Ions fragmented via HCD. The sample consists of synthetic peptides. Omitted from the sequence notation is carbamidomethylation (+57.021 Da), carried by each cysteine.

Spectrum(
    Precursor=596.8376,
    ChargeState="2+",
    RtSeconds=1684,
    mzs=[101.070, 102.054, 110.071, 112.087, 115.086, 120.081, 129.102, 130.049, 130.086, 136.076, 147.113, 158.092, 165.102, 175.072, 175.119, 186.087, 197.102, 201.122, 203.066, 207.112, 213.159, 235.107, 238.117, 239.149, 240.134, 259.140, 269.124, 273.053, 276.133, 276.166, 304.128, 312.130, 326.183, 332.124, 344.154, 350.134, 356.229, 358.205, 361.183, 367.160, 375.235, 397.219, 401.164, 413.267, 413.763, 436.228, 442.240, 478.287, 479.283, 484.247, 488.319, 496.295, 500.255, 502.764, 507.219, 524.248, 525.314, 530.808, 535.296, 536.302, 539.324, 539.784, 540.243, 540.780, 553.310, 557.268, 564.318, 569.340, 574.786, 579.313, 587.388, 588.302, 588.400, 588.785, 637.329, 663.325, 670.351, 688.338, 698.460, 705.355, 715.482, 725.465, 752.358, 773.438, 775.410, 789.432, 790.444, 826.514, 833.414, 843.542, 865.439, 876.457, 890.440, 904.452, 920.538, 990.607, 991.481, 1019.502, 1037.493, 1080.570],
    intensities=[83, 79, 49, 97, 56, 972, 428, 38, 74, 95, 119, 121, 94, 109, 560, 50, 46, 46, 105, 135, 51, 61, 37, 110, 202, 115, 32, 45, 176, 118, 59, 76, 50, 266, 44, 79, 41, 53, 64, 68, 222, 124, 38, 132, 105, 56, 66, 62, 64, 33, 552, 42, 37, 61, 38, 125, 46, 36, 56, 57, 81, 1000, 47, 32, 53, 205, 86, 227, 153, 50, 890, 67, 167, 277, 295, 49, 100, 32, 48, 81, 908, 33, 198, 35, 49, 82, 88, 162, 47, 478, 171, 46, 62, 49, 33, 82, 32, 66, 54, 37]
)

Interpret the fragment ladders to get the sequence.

The precursor has m/z 596.8376 and charge 2+, which gives a neutral mass of 1191.661 Da.

The y series is read from the C-terminus and starts from water plus a proton (19.018):
y1 175.119: +156.101 = R
y2 276.166: +101.047 = T
y3 375.235: +99.069 = V
y4 488.319: +113.084 = L/I
y5 587.388: +99.069 = V
y6 715.482: +128.094 = K
y7 843.542: +128.060 = Q
y8 990.607: +147.065 = F
Going from the last y ion to the whole peptide (MH+): 202.06 = a mass that would fit A + M, or D + S

b ladder, starting at 1.007 for a proton, read from the N-terminus:
b2 203.066: +202.059 = a mass that would fit A + M, or D + S
b3 350.134: +147.068 = F
b? 705.355: +355.221 = a gap, left open

So far the sequence reads {202.059}FQKVLVTR, with masses in place of the unread parts. L stands for leucine or isoleucine, which have the same mass.

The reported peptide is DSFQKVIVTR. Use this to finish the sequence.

202.059 = DS (calculated 202.059)
Whole peptide: calculated 1191.661 Da, measured 1191.661.

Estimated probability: 0.99
Annotated peaks:
101.070 imm Q
112.087 imm R-NH3
120.081 imm F
158.092 y1-NH3+
175.072 a2+
175.119 y1+
201.122 int(VT)
203.066 b2+
207.112 int(SF-CO)
213.159 int(VI)
235.107 int(SF)
259.140 y2-NH3+
276.133 int(FQ)
276.166 y2+
332.124 b3-H2O+
350.134 b3+
356.229 int(QKV)
358.205 y3-NH3+
375.235 y3+
413.267 y7-H2O++
413.763 y7-NH3++
488.319 y4+
530.808 y9-NH3++
539.324 y9++
587.388 y5+
698.460 y6-NH3+
705.355 b6+
715.482 y6+
826.514 y7-NH3+
843.542 y7+
990.607 y8+